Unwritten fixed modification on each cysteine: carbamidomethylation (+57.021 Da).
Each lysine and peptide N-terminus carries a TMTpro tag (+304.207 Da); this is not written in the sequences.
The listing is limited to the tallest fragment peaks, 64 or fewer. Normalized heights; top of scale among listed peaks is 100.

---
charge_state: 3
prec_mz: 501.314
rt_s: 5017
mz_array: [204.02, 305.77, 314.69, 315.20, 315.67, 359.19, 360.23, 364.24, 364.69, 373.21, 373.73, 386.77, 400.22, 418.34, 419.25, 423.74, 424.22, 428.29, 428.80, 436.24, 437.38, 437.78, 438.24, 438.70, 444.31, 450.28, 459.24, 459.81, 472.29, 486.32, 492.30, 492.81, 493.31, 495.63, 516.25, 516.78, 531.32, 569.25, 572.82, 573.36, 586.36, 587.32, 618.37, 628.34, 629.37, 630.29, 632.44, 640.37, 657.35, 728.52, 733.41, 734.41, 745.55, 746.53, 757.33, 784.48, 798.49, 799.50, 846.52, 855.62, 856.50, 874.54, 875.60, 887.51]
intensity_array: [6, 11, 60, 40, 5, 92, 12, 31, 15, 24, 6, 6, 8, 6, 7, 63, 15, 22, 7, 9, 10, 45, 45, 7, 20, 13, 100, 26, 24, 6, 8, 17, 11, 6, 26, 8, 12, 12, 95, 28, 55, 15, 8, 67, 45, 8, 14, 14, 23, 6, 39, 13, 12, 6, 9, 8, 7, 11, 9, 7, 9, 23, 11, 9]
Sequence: LLTLEPGTVVR
Probability correct: 0.90
Mods: only the fixed ones
Formula: C62[13C]7H121N15[15N]2O19
Matched intensity: 23%
Backbone bonds with an ion: 5 of 10
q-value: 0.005
Organism: Streptomyces formicae
Neutral mass: 1500.920 Da
Assigned peaks:
y(6)	628.34
y(6) 2+	314.69
b(5) 2+	437.78
y(3)	373.21
b(5)	874.54
b(3)	632.44
b(4)	745.55
y(5) or b(2)	531.32
b(5) iso1	875.60
y(8) 2+	436.24
b(5)-H2O	856.50
y(7)	757.33
b(5)-H2O 2+	428.80
precursor-H2O 3+	495.63
b(1)	418.34
b(4) iso1	746.53

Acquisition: Sample source (organism): Streptomyces formicae. Conditions of this sample: material: whole-cell biomass; medium: SFM agar; time: 5 days growth. The protein sample was treated with trypsin for digestion. Which instrument and fragmentation? Orbitrap Eclipse and CID. Fragment tolerance: 0.5 m/z.